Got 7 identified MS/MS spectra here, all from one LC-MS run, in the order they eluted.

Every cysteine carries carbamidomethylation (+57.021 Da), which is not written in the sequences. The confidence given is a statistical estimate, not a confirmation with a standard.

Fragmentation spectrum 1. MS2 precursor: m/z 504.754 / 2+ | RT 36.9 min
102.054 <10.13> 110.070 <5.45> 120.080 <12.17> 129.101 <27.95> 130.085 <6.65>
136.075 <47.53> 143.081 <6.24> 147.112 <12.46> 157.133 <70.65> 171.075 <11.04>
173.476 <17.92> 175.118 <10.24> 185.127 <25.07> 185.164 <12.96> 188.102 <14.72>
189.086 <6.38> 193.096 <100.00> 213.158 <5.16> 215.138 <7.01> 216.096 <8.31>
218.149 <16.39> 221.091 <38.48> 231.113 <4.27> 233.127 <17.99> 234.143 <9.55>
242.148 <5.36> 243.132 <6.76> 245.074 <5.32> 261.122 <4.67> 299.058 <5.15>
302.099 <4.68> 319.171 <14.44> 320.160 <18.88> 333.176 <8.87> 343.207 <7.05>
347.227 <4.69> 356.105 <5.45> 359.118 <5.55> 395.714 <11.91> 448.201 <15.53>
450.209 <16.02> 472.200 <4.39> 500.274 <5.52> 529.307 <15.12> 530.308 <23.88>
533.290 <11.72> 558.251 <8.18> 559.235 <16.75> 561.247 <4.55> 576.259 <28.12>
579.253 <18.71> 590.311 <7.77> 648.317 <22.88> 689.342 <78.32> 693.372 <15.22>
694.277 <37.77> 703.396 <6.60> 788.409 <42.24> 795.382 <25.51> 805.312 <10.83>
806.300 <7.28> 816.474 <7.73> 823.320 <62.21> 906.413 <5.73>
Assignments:
147.112 → y1 +K
218.149 → y2 +A
333.176 → y3 +D
448.201 → y4 +D
576.259 → y5 +Q
689.342 → y6 +L
788.409 → y7 +V
221.091 → b2 +GY
320.160 → b3 +V
129.101 → y1-H2O
130.085 → y1-NH3
558.251 → y5-H2O
559.235 → y5-NH3
193.096 → a2
185.164 → internal VL-CO
213.158 → internal VL
242.148 → internal LQ
302.099 → internal DDA
359.118 → internal QDD
472.200 → internal LQDD
136.075 → immonium Y
Match: GYVLQDDAK, 0.99
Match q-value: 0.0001
Organism: Labeo rohita
Probable co-eluting peptide: NTFDGEISK, charge 2, m/z 505.74; its peaks: b2 216.096, y2 234.143, y3 347.227, y5 533.290, y6 648.317, y7 795.382

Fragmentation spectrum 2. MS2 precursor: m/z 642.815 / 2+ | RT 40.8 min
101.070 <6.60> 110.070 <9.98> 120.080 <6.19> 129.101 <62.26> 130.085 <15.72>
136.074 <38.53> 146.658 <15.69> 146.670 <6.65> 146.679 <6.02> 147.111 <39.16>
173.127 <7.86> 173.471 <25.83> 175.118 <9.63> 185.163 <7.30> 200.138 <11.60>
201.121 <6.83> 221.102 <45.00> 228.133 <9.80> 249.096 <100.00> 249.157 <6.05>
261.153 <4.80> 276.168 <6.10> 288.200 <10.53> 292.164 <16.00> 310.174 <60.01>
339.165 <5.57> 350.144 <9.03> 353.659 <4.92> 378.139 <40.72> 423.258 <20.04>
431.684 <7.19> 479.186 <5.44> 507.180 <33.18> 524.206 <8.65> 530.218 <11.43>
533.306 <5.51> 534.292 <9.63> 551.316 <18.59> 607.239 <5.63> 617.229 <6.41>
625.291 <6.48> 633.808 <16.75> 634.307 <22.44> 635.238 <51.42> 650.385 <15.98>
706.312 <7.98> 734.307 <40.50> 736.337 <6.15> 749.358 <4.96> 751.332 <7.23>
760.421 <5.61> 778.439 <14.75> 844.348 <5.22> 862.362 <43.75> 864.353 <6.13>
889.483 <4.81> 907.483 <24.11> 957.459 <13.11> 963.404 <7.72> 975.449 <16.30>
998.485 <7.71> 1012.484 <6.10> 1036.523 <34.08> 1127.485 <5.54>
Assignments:
147.111 → y1 +K
310.174 → y2 +Y
423.258 → y3 +I
551.316 → y4 +Q
650.385 → y5 +V
778.439 → y6 +Q
907.483 → y7 +E
1036.523 → y8 +E
249.096 → b2 +[Gln->pyro-Glu]-QH
378.139 → b3 +E
507.180 → b4 +E
635.238 → b5 +Q
734.307 → b6 +V
862.362 → b7 +Q
431.684 → b7^2
975.449 → b8 +I
129.101 → y1-H2O
130.085 → y1-NH3
292.164 → y2-H2O
533.306 → y4-H2O
534.292 → y4-NH3
617.229 → b5-H2O
844.348 → b7-H2O
221.102 → a2
350.144 → a3
479.186 → a4
607.239 → a5
706.312 → a6
633.808 → prec-H2O^2
200.138 → internal QV-CO
228.133 → internal QV
524.206 → internal HEEQ
101.070 → immonium Q
110.070 → immonium H
136.074 → immonium Y
634.307 → prec-H2O^2 M+1
Match: [Gln->pyro-Glu]-QHEEQVQIYK, 0.99
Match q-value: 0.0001

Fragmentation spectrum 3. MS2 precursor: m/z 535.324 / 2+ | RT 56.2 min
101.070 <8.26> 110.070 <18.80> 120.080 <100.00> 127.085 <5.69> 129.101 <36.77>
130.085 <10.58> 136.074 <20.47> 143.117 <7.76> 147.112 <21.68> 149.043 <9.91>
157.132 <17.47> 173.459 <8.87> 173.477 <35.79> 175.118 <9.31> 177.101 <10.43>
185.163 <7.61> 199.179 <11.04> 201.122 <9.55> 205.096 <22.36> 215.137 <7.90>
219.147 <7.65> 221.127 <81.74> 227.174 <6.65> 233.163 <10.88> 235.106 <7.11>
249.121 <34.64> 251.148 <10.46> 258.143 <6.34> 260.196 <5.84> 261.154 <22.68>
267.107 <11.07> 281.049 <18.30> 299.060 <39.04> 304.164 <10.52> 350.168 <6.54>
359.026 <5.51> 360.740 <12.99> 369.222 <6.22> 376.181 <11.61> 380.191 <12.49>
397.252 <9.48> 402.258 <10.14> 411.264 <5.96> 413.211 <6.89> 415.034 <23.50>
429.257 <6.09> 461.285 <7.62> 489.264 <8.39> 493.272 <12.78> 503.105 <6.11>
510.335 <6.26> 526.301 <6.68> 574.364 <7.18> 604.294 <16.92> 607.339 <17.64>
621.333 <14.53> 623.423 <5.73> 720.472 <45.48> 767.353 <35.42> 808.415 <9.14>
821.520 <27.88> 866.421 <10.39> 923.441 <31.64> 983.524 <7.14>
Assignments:
147.112 → y1 +K
260.196 → y2 +L
397.252 → y3 +H
510.335 → y4 +L
623.423 → y5 +L
720.472 → y6 +P
360.740 → y6^2
821.520 → y7 +T
411.264 → y7^2
249.121 → b2 +TF
350.168 → b3 +T
129.101 → y1-H2O
130.085 → y1-NH3
402.258 → y7-H2O^2
221.127 → a2
461.285 → internal PLLH
574.364 → internal PLLHL
110.070 → immonium H
120.080 → immonium F
Match: TFTPLLHLK, 0.99
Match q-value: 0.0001
Probable co-eluting peptide: FGVYDIDNK, charge 2, m/z 535.76; its peaks: b2 205.096, y2 261.154, b3 304.164, y3 376.181, y4 489.264, y5 604.294, y6 767.353, y7 866.421, y8 923.441

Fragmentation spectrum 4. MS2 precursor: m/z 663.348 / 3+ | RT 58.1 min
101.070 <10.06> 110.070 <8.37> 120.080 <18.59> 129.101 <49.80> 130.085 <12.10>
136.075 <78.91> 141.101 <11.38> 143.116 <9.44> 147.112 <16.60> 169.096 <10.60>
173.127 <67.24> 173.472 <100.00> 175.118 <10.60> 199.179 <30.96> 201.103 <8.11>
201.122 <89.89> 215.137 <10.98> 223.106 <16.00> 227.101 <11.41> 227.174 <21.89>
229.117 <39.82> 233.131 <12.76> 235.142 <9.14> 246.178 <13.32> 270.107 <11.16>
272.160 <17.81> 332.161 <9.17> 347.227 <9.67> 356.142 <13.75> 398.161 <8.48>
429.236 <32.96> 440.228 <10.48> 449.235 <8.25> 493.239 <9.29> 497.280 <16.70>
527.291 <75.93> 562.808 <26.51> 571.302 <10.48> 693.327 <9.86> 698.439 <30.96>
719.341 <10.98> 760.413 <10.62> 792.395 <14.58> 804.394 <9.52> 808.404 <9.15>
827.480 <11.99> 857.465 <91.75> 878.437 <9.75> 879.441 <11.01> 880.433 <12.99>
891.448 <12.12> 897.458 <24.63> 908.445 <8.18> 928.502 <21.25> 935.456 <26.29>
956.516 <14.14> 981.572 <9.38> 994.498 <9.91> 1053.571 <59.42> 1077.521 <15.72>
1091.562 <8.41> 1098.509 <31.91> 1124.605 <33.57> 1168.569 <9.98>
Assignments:
147.112 → y1 +K
347.227 → y3 +SL
760.413 → y7
857.465 → y8 +P
429.236 → y8^2
928.502 → y9 +A
1091.562 → y10 +Y
229.117 → b2 +VE
571.302 → b5 +VKD
897.458 → b8 +PTQ
449.235 → b8^2
129.101 → y1-H2O
130.085 → y1-NH3
879.441 → b8-H2O
880.433 → b8-NH3
440.228 → b8-H2O^2
201.122 → a2
270.107 → internal PGD
398.161 → internal PGDQ
101.070 → immonium Q
136.075 → immonium Y
Match: VEVKDPTQYAPGDQISLK, 0.90
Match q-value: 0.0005
Organism: Labeo rohita
Probable co-eluting peptide: TVAPEEPIIEVK, charge 2, m/z 662.87; its peaks: y2 246.178, b3 272.160, y6 698.439, y7 827.480, y8 956.516, y9 1053.571, y10 1124.605

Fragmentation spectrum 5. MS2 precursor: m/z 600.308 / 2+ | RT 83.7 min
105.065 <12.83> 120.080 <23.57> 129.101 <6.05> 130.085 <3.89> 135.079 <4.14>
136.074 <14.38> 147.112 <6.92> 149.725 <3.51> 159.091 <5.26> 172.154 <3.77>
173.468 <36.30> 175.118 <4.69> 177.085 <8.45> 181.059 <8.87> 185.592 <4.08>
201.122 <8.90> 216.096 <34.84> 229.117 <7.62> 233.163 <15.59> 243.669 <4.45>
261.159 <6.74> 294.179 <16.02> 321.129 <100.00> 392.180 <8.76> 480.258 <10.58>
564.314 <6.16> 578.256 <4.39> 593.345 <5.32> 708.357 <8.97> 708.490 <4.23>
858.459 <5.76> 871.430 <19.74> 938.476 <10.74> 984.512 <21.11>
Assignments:
147.112 → y1 +K
294.179 → y2 +F
480.258 → y3 +W
593.345 → y4 +I
871.430 → y6 +YD
984.512 → y7 +L
216.096 → b2 +SQ
129.101 → y1-H2O
130.085 → y1-NH3
392.180 → internal LYD
578.256 → internal YDIW
120.080 → immonium F
136.074 → immonium Y
159.091 → immonium W
Match: SQLYDIWFK, 0.99
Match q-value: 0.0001
Organism: Labeo rohita

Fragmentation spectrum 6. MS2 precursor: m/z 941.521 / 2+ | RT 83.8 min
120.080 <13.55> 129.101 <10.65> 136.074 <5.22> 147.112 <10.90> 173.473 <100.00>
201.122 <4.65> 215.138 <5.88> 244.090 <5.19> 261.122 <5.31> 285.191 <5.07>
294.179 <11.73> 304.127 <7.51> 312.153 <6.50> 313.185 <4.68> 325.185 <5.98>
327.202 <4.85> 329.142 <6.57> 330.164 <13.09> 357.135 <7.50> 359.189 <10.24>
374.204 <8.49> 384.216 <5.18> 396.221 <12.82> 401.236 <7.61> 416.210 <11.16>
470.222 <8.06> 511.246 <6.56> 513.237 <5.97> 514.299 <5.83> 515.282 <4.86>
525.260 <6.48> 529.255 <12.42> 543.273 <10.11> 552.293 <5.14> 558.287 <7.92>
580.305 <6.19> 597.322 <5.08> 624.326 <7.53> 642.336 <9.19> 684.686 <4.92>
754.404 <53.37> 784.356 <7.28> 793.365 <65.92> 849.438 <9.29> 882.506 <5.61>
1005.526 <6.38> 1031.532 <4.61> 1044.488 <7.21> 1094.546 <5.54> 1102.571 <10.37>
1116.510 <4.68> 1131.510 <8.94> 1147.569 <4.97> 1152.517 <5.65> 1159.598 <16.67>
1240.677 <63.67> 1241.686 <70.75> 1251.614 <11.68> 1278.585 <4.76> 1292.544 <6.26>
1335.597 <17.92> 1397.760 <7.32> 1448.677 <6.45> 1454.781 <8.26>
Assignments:
147.112 → y1 +K
359.189 → y3 +PD
558.287 → y5 +AQ
754.404 → y7 +PV
1240.677 → y11
215.138 → b2 +IT
330.164 → b3 +D
543.273 → b6 +VGG
642.336 → b7 +V
129.101 → y1-H2O
470.222 → y4-NH3
312.153 → b3-H2O
525.260 → b6-H2O
624.326 → b7-H2O
515.282 → a6
313.185 → internal VGGV
329.142 → internal DVGG
374.204 → internal PYL
396.221 → internal PVAQ
136.074 → immonium Y
1241.686 → y11 M+1
Match: ITDVGGVPYLIPVAQPDK, 0.90
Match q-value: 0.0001

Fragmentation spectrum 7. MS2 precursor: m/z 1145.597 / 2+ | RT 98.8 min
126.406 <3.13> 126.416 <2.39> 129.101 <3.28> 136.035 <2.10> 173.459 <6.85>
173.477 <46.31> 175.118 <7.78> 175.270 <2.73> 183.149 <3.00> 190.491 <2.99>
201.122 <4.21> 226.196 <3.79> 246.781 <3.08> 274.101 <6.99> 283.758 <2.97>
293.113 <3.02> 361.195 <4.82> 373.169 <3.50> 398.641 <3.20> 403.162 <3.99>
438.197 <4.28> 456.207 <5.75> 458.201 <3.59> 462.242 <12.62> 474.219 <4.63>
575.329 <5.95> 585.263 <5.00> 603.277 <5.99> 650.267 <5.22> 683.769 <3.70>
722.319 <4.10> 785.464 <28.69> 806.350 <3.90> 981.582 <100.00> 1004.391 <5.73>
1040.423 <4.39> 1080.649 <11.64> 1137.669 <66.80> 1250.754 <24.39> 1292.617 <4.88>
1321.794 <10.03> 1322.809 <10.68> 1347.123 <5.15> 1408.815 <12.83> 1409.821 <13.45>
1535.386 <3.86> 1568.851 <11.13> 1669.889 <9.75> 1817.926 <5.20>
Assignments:
175.118 → y1 +R
361.195 → y2 +W
462.242 → y3 +T
575.329 → y4 +I
785.464 → y6 +PI
981.582 → y8 +PV
1080.649 → y9 +V
1137.669 → y10 +G
1250.754 → y11 +I
1321.794 → y12 +A
1408.815 → y13 +S
1568.851 → y14 +C
1669.889 → y15 +T
274.101 → b3 +GDT
373.169 → b4 +V
474.219 → b5 +T
1040.423 → b10
456.207 → b5-H2O
603.277 → b6-H2O
201.122 → internal TV
1322.809 → y12 M+1
1409.821 → y13 M+1
Match: GDTVTFTCSAIGVPVPIITWR, 0.99
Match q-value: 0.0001
Organism: Labeo rohita

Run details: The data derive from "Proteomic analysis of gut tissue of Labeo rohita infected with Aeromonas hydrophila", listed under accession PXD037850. The biological source of the sample is Labeo rohita. Conditions of this sample: material: intestine tissue; treatment: vehicle (PBS injection); time: 48 hours post infection. Proteins were digested with trypsin. Mass spectrometer: Orbitrap Fusion. Fragmentation method: HCD.